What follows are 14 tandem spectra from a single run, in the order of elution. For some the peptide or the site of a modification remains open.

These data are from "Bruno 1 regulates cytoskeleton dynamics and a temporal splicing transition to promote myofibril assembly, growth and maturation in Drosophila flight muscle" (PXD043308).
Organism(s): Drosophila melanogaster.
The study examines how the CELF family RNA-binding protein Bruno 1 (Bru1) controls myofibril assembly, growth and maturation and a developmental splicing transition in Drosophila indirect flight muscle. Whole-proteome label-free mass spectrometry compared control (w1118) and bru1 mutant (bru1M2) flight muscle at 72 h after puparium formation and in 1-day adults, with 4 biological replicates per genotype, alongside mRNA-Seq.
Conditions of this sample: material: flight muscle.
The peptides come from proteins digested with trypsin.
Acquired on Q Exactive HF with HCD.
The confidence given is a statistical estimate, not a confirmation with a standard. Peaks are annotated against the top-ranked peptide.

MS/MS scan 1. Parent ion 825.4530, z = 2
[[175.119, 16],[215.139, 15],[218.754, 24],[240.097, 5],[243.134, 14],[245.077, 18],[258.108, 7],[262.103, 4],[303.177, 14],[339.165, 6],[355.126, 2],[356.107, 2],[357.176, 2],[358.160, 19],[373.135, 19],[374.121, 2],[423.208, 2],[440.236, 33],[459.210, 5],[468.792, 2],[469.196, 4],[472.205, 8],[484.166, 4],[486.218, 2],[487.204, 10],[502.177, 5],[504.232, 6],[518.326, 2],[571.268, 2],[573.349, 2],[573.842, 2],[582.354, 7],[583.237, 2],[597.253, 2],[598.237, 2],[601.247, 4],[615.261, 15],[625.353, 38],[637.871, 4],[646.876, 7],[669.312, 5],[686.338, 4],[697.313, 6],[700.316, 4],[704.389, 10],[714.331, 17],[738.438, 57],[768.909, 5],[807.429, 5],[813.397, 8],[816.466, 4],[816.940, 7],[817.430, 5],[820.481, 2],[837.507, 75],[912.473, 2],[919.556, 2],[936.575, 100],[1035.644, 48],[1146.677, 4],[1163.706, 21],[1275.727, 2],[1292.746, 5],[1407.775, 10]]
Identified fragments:
y1 +R	175.12
y2 +Q	303.18
y3 +H	440.24
y4 +K(cam)	625.35
y5 +L	738.44
y6 +V	837.51
y7 +V	936.58
y7²⁺	468.79
y8 +V	1035.64
y8²⁺	518.33
y9 +Q	1163.71
y9²⁺	582.35
y10 +E	1292.75
y10²⁺	646.88
y11 +D	1407.78
y11²⁺	704.39
y12²⁺ +E	768.91
b2 +LE	243.13
b3 +D	358.16
b4 +E	487.20
b5 +Q	615.26
b6 +V	714.33
b7 +V	813.40
b8 +V	912.47
y3-NH3	423.21
y6-NH3	820.48
y7-NH3	919.56
y9-NH3	1146.68
y9-NH3²⁺	573.84
y10-NH3	1275.73
y10-H2O²⁺	637.87
b4-H2O	469.20
b5-H2O	597.25
b5-NH3	598.24
b6-NH3	697.31
a2	215.14
a4	459.21
a6	686.34
precursor-NH3²⁺	816.94
int EQ-H2O	240.10
int ED	245.08
int EQ	258.11
int EQV-H2O	339.17
int DEQ-H2O	355.13
int EDE-H2O	356.11
int EQV	357.18
int DEQ	373.14
int EDE	374.12
int DEQV	472.21
int EDEQ	502.18
ID: LEDEQVVVLK(cam)HQR, likely

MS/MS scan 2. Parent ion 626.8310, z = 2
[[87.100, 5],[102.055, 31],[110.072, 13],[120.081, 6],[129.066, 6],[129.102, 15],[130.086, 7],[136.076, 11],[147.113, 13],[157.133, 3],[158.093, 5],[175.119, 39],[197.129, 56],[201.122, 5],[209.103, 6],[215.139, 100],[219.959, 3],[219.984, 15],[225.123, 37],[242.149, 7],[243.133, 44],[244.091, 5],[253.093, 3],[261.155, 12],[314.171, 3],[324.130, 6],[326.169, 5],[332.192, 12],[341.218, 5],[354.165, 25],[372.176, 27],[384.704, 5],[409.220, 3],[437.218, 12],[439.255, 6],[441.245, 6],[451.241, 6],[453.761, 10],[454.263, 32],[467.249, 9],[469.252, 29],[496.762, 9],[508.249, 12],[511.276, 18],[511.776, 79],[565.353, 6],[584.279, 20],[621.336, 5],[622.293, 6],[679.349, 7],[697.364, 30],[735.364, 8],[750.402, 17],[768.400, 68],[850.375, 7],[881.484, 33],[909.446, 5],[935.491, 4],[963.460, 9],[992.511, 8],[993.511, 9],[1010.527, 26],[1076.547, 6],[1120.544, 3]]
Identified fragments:
y1 +K	147.11
y2 +N	261.16
y3 +A	332.19
y4 +H	469.25
y5 +D	584.28
y6 +L	697.36
y7 +A	768.40
y7²⁺	384.70
y8 +I	881.48
y8²⁺	441.25
y9 +E	1010.53
b2 +EL	243.13
b3 +E	372.18
b9	992.51
b9²⁺	496.76
y1-H2O	129.10
y1-NH3	130.09
y4-H2O	451.24
y6-H2O	679.35
b2-H2O	225.12
b3-H2O	354.17
b4-H2O	467.25
a1	102.06
a2	215.14
int HA	209.10
int DH	253.09
int EIA	314.17
int DHA	324.13
int ALDH	437.22
immonium H	110.07
b9 isotope	993.51
ID: ELEIALDHANK, confident

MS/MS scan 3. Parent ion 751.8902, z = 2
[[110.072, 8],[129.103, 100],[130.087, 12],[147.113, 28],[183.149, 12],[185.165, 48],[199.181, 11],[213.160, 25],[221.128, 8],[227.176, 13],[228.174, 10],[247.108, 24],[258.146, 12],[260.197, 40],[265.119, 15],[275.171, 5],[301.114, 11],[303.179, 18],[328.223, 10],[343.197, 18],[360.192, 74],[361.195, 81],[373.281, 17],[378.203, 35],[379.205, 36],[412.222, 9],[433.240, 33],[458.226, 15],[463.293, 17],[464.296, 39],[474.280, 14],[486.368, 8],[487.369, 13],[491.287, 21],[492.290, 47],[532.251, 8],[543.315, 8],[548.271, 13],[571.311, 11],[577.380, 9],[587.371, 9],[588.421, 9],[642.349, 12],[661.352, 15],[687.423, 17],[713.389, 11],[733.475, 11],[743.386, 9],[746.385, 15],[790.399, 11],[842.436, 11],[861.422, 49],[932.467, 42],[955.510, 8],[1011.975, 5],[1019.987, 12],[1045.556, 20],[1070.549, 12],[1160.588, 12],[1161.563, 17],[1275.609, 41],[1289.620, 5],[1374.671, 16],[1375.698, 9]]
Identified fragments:
y1 +K	147.11
y2 +Q	275.17
y4 +AS	433.24
y5 +D	548.27
y6 +L	661.35
y7 +E	790.40
y8 +A	861.42
y9 +A	932.47
y10 +L	1045.56
y11 +D	1160.59
y12 +D	1275.61
y13 +V	1374.67
b2 +KV	228.17
b3 +D	343.20
b4 +D	458.23
b5 +L	571.31
b6 +A	642.35
b7 +A	713.39
b8 +E	842.44
b9 +L	955.51
b10 +D	1070.55
y1-H2O	129.10
y1-NH3	130.09
y2-NH3	258.15
a5	543.32
precursor-NH3²⁺	743.39
ID: KVDDLAAELDASQK, confident

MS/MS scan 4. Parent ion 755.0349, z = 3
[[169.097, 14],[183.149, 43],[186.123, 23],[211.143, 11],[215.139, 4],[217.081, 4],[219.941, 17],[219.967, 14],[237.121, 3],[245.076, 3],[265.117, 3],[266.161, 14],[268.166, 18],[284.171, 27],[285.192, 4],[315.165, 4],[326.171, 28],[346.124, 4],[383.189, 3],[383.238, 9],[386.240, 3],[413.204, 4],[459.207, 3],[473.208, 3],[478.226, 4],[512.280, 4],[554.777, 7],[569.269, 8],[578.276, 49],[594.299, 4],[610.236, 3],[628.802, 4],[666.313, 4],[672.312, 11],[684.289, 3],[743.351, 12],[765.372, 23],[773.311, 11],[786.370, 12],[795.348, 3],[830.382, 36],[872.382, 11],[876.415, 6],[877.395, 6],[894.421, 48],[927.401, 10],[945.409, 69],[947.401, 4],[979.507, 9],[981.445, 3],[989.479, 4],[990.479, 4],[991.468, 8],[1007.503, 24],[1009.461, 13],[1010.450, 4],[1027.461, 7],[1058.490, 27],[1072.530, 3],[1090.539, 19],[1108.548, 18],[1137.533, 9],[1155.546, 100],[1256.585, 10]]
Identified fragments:
y2 +HK	284.17
y3 +V	383.24
y4 +E	512.28
y5 +C(cam)	672.31
y6 +A	743.35
y7 +S	830.38
y8 +D	945.41
y8²⁺	473.21
y9 +L	1058.49
y10 +P	1155.55
y10²⁺	578.28
y11 +T	1256.59
y11²⁺	628.80
b2 +VK(cam)	285.19
b3 +T	386.24
b6 +YTD	765.37
b6²⁺	383.19
b7 +E	894.42
b8 +L	1007.50
b9 +T	1108.55
b9²⁺	554.78
b15²⁺	876.42
y2-H2O	266.16
y8-H2O	927.40
y10-H2O	1137.53
y10-H2O²⁺	569.27
b2-NH3	268.17
b7-NH3	877.40
b9-H2O	1090.54
b10-H2O²⁺	594.30
a8	979.51
int PL-CO	183.15
int PL	211.14
int LT	215.14
int TD	217.08
int TY-CO	237.12
int DE	245.08
int TY	265.12
int PLD	326.17
int TDE	346.12
int PLDS	413.20
int TDEL	459.21
ID: VK(cam)TYTDELTPLDSAC(cam)EVHK, possible; or (cam)-VKTYTDELTPLDSAC(cam)EVHK, unlikely

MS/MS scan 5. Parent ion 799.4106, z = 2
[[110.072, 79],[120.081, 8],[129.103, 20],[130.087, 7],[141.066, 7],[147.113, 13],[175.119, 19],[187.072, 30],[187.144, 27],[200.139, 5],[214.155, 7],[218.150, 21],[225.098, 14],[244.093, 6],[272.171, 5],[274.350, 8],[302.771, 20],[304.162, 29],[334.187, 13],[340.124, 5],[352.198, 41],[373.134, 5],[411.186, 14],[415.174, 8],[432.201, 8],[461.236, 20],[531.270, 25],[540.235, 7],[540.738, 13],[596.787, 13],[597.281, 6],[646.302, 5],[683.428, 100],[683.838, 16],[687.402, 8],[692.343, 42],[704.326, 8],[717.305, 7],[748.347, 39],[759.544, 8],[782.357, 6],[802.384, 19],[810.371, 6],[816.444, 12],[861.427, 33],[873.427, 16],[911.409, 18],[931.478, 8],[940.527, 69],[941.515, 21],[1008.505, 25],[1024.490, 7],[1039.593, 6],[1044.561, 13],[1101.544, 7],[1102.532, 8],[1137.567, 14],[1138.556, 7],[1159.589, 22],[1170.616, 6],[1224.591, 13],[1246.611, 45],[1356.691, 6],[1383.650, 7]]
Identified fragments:
y1 +K	147.11
y2 +A	218.15
y4 +NE	461.24
y6 +LL	687.40
y7 +E	816.44
y8 +D	931.48
y9 +L	1044.56
y10 +D	1159.59
y11 +S	1246.61
y12 +H	1383.65
y12²⁺	692.34
b3 +TLH	352.20
b7	782.36
b8 +E	911.41
b9 +L	1024.49
b10 +L	1137.57
y1-H2O	129.10
y1-NH3	130.09
y2-H2O	200.14
y12-NH3²⁺	683.84
b3-H2O	334.19
a2	187.14
int HSD	340.12
immonium H	110.07
ID: TLHSDLDELLNEAK, confident

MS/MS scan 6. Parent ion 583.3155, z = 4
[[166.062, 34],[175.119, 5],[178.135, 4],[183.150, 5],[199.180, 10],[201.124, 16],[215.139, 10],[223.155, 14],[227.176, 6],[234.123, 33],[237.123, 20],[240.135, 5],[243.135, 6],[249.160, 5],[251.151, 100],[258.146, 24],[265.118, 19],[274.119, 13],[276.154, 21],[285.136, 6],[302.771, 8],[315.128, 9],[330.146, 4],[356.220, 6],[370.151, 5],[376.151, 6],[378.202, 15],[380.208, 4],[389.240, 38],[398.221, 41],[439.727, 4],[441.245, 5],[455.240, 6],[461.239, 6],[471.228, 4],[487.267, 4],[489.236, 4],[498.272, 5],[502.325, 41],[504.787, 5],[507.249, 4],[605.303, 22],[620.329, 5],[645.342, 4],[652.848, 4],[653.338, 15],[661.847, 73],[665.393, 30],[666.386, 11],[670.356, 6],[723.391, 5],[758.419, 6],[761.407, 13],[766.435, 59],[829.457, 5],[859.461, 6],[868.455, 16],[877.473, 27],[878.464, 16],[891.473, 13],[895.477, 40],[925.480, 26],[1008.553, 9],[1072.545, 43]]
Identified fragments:
y2 +EK	276.15
y3 +L	389.24
y4 +L	502.33
y5 +Y	665.39
y6 +T	766.44
b2 +IH	251.15
b3 +F	398.22
b4 +G	455.24
b6 +PT	653.34
b8 +GK(cam)	895.48
b9 +L	1008.55
b9²⁺	504.79
b13²⁺	661.85
y2-H2O	258.15
b3-H2O	380.21
b8-H2O	877.47
b8-NH3	878.46
b8-NH3²⁺	439.73
b13-H2O²⁺	652.85
a2	223.16
int LL-CO	199.18
int IE-CO	215.14
int LL	227.18
int TY-CO	237.12
int IE	243.14
int TY	265.12
int HF	285.14
int AGAD	315.13
int LLE	356.22
int TYL	378.20
int PTGK(cam)	441.25
int IETY	507.25
ID: IHFGPTGK(cam)LAGADIETYLLEK, possible; or IHFGPTGKLAGAD(cam)IETYLLEK, unlikely

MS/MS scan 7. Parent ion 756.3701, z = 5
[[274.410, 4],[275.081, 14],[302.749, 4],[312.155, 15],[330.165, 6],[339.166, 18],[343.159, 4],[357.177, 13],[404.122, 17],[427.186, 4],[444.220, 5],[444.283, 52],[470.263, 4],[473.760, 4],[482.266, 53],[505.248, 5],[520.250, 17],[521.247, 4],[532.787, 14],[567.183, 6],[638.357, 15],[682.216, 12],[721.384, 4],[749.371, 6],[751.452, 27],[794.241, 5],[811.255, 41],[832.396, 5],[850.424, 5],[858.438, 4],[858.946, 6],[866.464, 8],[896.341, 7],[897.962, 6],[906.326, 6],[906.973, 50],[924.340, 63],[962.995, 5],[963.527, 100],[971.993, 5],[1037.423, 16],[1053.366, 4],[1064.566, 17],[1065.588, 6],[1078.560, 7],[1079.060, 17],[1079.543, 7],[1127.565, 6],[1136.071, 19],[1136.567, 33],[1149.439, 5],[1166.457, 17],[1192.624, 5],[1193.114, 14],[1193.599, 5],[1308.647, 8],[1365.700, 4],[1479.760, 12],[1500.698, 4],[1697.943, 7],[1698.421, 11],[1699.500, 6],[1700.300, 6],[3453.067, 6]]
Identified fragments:
y4	444.28
y6 +GH	638.36
y7 +L	751.45
y8 +D	866.46
y9 +P	963.53
y9²⁺	482.27
y10 +T	1064.57
y10²⁺	532.79
y13 +GPF	1365.70
y14 +N	1479.76
y16²⁺ +HV	858.44
y17²⁺ +P	906.97
y20²⁺ +TLE	1078.56
y21²⁺ +D	1136.07
y22²⁺ +L	1192.62
b2 +NC(cam)	275.08
b3 +E	404.12
b4 +Y	567.18
b5 +D	682.22
b6 +E	811.26
b7 +L	924.34
b8 +I	1037.42
b9 +E	1166.46
y9-NH3²⁺	473.76
y17-H2O²⁺	897.96
y18-NH3²⁺	963.00
y21-NH3²⁺	1127.57
b6-NH3	794.24
b7-H2O	906.33
b9-NH3	1149.44
a7	896.34
int LDT-H2O	312.16
int LDT	330.17
int EIN-H2O	339.17
int NLD	343.16
int EIN	357.18
int IEIN	470.26
int PHVNG	505.25
int PDLGH	520.25
y16²⁺ isotope	858.95
y20²⁺ isotope	1079.06
y21²⁺ isotope	1136.57
ID: NC(cam)EYDELIEINLDTLEPHVNGPFTPDLGHPISK as its M+1 isotope, probable

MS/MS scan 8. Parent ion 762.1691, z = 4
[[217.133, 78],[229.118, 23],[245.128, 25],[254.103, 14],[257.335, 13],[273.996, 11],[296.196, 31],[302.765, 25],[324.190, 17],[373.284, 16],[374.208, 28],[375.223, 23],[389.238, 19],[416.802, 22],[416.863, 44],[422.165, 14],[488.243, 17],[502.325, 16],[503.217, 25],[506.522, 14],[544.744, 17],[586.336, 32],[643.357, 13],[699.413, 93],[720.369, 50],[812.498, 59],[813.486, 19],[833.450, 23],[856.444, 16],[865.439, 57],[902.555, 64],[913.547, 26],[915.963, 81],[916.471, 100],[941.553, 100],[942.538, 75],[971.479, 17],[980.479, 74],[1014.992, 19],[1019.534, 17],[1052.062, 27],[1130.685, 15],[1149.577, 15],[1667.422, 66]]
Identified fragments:
y3 +LIK	373.28
y8	902.56
y10 +DL	1130.69
y18²⁺	1052.06
b5	586.34
b6 +L	699.41
b7 +L	812.50
b8 +E	941.55
b17²⁺	1014.99
b14-NH3²⁺	856.44
a8	913.55
ID: STRLQLLEPFDKWNGQDLTDLTVLIK as its M+2 isotope, likely; or STRLQLLEPFDKWN(deam)GQDLTDLTVLIK as its M+1 isotope, unlikely

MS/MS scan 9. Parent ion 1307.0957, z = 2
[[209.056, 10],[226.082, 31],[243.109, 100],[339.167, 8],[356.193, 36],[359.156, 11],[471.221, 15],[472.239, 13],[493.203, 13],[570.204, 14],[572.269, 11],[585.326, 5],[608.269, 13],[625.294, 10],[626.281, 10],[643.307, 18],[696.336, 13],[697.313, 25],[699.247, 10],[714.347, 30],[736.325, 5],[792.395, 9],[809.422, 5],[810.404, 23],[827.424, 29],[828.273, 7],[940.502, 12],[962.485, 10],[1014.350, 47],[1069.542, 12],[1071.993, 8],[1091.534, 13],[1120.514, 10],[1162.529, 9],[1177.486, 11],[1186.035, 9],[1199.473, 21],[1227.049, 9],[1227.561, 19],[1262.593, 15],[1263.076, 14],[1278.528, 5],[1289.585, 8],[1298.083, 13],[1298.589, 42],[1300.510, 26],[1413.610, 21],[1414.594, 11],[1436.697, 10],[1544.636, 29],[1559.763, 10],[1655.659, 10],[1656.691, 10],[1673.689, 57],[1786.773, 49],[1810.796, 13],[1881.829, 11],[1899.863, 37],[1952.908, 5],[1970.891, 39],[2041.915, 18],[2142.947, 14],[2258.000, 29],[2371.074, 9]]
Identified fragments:
y5	570.20
y6 +E	699.25
y7 +E	828.27
y9 +GE	1014.35
y11 +GK	1199.47
y12 +T	1300.51
y13 +L	1413.61
y14 +M	1544.64
y15 +E	1673.69
y16 +I	1786.77
y17 +L	1899.86
y18 +A	1970.89
y19 +A	2041.92
y20 +T	2142.95
y20²⁺	1071.99
y21 +D	2258.00
y22 +I	2371.07
y22²⁺	1186.04
b2 +NQ	243.11
b3 +I	356.19
b4 +D	471.22
b5 +T	572.27
b6 +A	643.31
b7 +A	714.35
b8 +L	827.42
b9 +I	940.50
b10 +E	1069.54
b21²⁺	1162.53
b22²⁺ +E	1227.05
b23²⁺ +A	1262.59
y15-H2O	1655.66
y17-H2O	1881.83
y18-H2O	1952.91
y21-H2O²⁺	1120.51
b2-NH3	226.08
b3-NH3	339.17
b6-H2O	625.29
b6-NH3	626.28
b7-H2O	696.34
b7-NH3	697.31
b8-H2O	809.42
b8-NH3	810.40
precursor-H2O²⁺	1298.08
precursor-NH3²⁺	1298.59
int DTAA	359.16
b22²⁺ isotope	1227.56
ID: NQIDTAALIEMLTGKGEEEEEEAA, carrying a sodium ion in place of a proton (+21.982 Da) at an undetermined site, probable

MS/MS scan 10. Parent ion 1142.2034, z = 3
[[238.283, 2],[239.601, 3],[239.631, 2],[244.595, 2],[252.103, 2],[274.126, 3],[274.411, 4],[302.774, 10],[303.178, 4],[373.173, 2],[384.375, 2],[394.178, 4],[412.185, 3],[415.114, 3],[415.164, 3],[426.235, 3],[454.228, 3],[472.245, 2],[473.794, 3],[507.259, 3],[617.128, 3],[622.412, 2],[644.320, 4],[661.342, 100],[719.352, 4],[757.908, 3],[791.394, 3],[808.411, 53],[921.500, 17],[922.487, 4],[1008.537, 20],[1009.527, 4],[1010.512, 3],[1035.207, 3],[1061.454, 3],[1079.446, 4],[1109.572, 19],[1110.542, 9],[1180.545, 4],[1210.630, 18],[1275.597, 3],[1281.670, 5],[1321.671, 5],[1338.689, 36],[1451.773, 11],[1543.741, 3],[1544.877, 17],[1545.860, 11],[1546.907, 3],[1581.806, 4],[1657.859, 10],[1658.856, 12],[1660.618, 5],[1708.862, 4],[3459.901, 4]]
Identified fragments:
y2 +QR	303.18
y5 +PFN	661.34
y6 +F	808.41
y7 +L	921.50
y8 +S	1008.54
y9 +T	1109.57
y10 +T	1210.63
y11 +A	1281.67
y12 +G	1338.69
y13 +I	1451.77
y16 +GAE	1708.86
b5	472.25
b11	1079.45
y5-NH3	644.32
y6-NH3	791.39
y12-NH3	1321.67
b5-H2O	454.23
b11-H2O	1061.45
b13-H2O	1275.60
ID: GVDSISC(cam)TGMATIC(cam)NM(ox)GAEIGATTSLFPFNQR as its M+2 isotope, likely; or GVDSISC(cam)TGMATIC(cam)N(deam)M(ox)GAEIGATTSLFPFNQR as its M+1 isotope, unlikely

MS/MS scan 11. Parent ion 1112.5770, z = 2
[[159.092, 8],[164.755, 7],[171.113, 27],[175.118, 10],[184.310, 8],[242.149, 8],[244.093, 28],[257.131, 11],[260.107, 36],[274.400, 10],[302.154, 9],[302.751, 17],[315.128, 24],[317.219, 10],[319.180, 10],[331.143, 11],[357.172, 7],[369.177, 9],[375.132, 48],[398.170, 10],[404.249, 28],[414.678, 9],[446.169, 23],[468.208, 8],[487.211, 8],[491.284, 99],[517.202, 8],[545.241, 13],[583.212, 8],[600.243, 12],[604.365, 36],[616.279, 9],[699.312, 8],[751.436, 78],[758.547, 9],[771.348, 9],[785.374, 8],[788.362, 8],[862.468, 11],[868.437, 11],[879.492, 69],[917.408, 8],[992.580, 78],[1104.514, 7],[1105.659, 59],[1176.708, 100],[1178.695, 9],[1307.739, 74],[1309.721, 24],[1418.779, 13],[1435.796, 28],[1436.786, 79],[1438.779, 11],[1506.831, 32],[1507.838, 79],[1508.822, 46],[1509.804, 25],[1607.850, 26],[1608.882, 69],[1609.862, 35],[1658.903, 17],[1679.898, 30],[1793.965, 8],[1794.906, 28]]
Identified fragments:
y3 +GLK	317.22
y4 +S	404.25
y5 +S	491.28
y6 +I	604.37
y7 +F	751.44
y8 +Q	879.49
y9 +L	992.58
y10 +L	1105.66
y11 +A	1176.71
y12 +M	1307.74
y13 +Q(deam)	1436.79
y14 +A	1507.84
y15 +T	1608.88
y16 +A	1679.90
y17 +D	1794.91
b2 +VA	171.11
b3 +M	302.15
b5 +QD	545.24
b6 +A	616.28
b8 +TA	788.36
b9 +Q(deam)	917.41
y8-NH3	862.47
y13-H2O	1418.78
b7-H2O	699.31
b8-NH3	771.35
int LQ	242.15
int QD	244.09
int MQ	260.11
int QDA	315.13
int AMQ	331.14
int MQD	375.13
int AMQD	446.17
ID: VAMQDATAQ(deam)MALLQFISSGLK, probable

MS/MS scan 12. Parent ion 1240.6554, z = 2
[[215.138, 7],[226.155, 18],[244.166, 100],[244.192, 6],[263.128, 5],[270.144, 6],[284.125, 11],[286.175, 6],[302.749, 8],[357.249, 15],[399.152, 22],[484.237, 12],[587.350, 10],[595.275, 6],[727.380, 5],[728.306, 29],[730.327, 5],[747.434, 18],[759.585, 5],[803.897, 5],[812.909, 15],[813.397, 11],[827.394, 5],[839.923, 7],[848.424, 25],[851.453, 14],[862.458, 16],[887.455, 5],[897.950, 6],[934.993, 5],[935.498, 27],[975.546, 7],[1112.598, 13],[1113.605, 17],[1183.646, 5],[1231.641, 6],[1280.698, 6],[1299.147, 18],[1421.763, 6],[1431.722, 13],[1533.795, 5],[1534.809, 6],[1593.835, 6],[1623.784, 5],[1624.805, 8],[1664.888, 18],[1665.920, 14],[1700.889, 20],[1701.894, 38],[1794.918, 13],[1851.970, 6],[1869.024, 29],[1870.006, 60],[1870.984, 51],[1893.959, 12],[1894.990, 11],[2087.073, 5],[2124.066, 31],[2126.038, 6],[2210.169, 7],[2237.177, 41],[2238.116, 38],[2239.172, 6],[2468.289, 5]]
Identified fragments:
y2 +PK	244.17
y3 +I	357.25
y5 +TE	587.35
y16	1664.89
b3 +TAI	286.18
b10	887.46
b17	1624.81
b19 +AV	1794.92
b20 +V	1893.96
b22 +TE	2124.07
b23 +I	2237.18
y2-H2O	226.16
b5-H2O	484.24
precursor-H2O²⁺	1231.64
ID: TAITDASGVASLLTTAEAVVTEIPK, carrying a sodium ion in place of a proton (+21.982 Da) at an undetermined site, possible

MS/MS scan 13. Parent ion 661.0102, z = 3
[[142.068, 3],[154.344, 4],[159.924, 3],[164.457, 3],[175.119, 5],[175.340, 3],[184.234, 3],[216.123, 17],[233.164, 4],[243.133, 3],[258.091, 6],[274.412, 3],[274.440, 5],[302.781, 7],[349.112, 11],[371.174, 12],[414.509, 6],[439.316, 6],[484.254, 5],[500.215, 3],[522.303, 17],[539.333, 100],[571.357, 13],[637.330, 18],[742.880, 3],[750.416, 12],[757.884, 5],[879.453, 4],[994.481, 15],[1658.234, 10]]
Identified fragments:
y1 +R	175.12
y4 +SFL	522.30
y5 +D	637.33
y6 +I	750.42
y7 +E	879.45
y8 +D	994.48
b2 +IE	243.13
b4 +PC(cam)	500.22
int PC(cam)I	371.17
ID: IEPC(cam)IIFIDEIDSFLR as its M+1 isotope, confident

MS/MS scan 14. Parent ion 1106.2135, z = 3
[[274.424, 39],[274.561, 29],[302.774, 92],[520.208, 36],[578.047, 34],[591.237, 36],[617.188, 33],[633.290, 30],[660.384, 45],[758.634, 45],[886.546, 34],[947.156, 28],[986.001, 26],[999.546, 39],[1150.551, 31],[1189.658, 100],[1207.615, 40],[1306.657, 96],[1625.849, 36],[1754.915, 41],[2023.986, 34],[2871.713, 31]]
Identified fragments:
y5	660.38
y7 +LI	886.55
y10 +DST	1189.66
y13 +SYK(cm)	1625.85
y14 +E	1754.92
y16²⁺ +SE	986.00
y19²⁺ +DTL	1150.55
b5	520.21
b6 +A	591.24
ID: AAFDDAIAELDTLSEESYK(cm)DSTLIMQLLR, possible